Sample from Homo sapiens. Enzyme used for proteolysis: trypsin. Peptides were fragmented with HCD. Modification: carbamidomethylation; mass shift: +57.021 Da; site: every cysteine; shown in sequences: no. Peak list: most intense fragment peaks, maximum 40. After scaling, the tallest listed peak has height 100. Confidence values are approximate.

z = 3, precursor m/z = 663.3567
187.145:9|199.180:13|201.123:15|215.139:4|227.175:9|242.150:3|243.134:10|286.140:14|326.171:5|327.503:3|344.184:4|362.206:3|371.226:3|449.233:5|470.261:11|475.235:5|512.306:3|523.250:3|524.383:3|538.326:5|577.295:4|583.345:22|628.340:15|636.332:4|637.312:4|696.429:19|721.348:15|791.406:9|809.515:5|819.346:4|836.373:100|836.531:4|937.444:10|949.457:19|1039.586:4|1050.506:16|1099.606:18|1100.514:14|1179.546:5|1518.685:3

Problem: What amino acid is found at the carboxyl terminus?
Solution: K = lysine.

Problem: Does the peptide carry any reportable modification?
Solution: Yes, it has deamidation on N12.

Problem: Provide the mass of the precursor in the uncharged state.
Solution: 1987.048 Da, from (m/z − 1.00728) × 3.

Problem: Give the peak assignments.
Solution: 362.206 y4, 449.233 y5, 577.295 y6, 721.348 y8, 836.373 y9, 949.457 y10, 475.235 y10^2+, 1050.506 y11, 1179.546 y12, 286.140 b3, 470.261 b5, 583.345 b6, 696.429 b7, 809.515 b8, 819.346 y9-NH3, 187.145 TL-CO internal, 199.180 LL-CO internal, 215.139 TL internal, 227.175 LL internal, 243.134 LE internal, 326.171 LET-H2O internal, 344.184 LET internal

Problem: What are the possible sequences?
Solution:
#1 LGDLALLLETLN(+0.98)GSQSGASK: 99%

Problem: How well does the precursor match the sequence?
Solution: Error in ppm: +0.5 (calculated m/z 663.3564).

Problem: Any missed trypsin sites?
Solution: Count: 0.